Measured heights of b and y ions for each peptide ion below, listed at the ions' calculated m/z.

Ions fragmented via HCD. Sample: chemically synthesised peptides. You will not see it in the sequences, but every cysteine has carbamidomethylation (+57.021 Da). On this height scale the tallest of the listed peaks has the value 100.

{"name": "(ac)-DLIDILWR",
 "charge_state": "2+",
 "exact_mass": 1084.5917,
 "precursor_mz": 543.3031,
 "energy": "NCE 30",
 "msms": [[175.119,7,"y_1"],[271.129,35,"b_2"],[361.198,21,"y_2"],[384.213,15,"b_3"],[408.242,3,"y_6++"],[464.784,2,"y_7++"],[474.282,20,"y_3"],[499.240,12,"b_4"],[587.366,20,"y_4"],[612.324,6,"b_5"],[702.393,100,"y_5"],[815.477,24,"y_6"],[928.561,1,"y_7"]]}

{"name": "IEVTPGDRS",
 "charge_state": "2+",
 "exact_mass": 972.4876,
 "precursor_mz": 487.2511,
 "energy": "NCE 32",
 "msms": [[243.134,80,"b_2"],[262.151,13,"y_2"],[266.130,20,"y_5++"],[316.654,3,"y_6++"],[342.202,8,"b_3"],[377.178,1,"y_3"],[434.199,8,"y_4"],[443.250,3,"b_4"],[531.252,94,"y_5"],[632.300,52,"y_6"],[731.368,100,"y_7"],[860.411,35,"y_8"]]}

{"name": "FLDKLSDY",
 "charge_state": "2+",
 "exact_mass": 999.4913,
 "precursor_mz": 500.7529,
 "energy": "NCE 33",
 "msms": [[182.081,58,"y_1"],[261.160,19,"b_2"],[297.108,21,"y_2"],[376.187,7,"b_3"],[384.140,5,"y_3"],[410.216,2,"b_7++"],[427.219,3,"y_7++"],[497.224,9,"y_4"],[504.282,5,"b_4"],[617.366,13,"b_5"],[625.319,19,"y_5"],[704.398,7,"b_6"],[740.346,100,"y_6"],[819.425,12,"b_7"],[853.430,33,"y_7"]]}

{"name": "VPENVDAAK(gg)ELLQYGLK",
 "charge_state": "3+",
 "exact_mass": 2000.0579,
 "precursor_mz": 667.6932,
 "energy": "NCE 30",
 "msms": [[147.113,16,"y_1"],[197.128,14,"b_2"],[260.197,6,"y_2"],[317.218,23,"y_3"],[326.171,6,"b_3"],[417.758,3,"y_7++"],[440.214,25,"b_4"],[480.282,45,"y_4"],[519.764,5,"b_9++"],[539.282,12,"b_5"],[584.286,7,"b_10++"],[603.348,38,"y_9++"],[608.340,51,"y_5"],[638.867,13,"y_10++"],[640.828,8,"b_11++"],[654.309,17,"b_6"],[674.385,10,"y_11++"],[721.424,96,"y_6"],[725.346,17,"b_7"],[731.899,8,"y_12++"],[761.399,2,"b_13++"],[781.433,10,"y_13++"],[796.384,33,"b_8"],[834.508,81,"y_7"],[838.454,17,"y_14++"],[871.441,2,"b_15++"],[902.976,17,"y_15++"],[951.502,44,"y_16++"],[963.551,100,"y_8"],[1038.521,3,"b_9"],[1167.564,3,"b_10"],[1205.689,12,"y_9"],[1276.726,6,"y_10"],[1347.763,5,"y_11"],[1462.790,4,"y_12"]]}

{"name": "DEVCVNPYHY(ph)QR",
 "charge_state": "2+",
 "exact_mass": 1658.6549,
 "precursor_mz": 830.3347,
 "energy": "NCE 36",
 "msms": [[175.119,13,"y_1"],[245.077,78,"b_2"],[344.145,30,"b_3"],[504.176,13,"b_4"],[546.207,13,"y_3"],[683.266,16,"y_4"],[846.329,10,"y_5"],[943.382,100,"y_6"],[1057.425,37,"y_7"],[1156.494,9,"y_8"]]}

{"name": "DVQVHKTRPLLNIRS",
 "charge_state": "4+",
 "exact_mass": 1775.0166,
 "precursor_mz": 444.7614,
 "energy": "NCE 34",
 "msms": [[106.050,18,"y_1"],[215.103,12,"b_2"],[262.151,8,"y_2"],[343.161,5,"b_3"],[375.235,10,"y_3"],[445.605,88,"y_11+++"],[478.628,22,"y_12+++"],[484.804,8,"y_8++"],[489.278,27,"y_4"],[521.314,30,"y_13+++"],[535.327,62,"y_9++"],[554.337,12,"y_14+++"],[557.665,12,"b_14+++"],[587.838,5,"b_10++"],[599.375,100,"y_10++"],[602.362,8,"y_5"],[667.904,100,"y_11++"],[717.439,15,"y_12++"],[812.499,12,"y_7"]]}

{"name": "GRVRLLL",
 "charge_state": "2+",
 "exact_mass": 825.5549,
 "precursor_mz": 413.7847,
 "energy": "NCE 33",
 "msms": [[132.102,91,"y_1"],[214.130,27,"b_2"],[235.153,91,"b_4++"],[245.186,36,"y_2"],[291.695,27,"b_5++"],[348.237,36,"b_6++"],[385.274,9,"y_6++"],[514.371,18,"y_4"],[613.440,100,"y_5"]]}

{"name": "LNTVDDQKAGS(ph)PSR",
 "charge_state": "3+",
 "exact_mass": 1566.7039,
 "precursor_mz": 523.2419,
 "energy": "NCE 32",
 "msms": [[175.119,33,"y_1"],[228.134,65,"b_2"],[329.182,20,"b_3"],[359.204,100,"y_3"],[455.711,14,"y_8++"],[513.224,22,"y_9++"],[570.738,57,"y_10++"],[583.224,20,"y_5"],[620.272,27,"y_11++"],[653.787,6,"b_12++"],[654.261,46,"y_6"],[670.796,64,"y_12++"],[727.817,22,"y_13++"],[782.356,22,"y_7"],[910.414,6,"y_8"],[1025.441,9,"y_9"],[1140.468,11,"y_10"]]}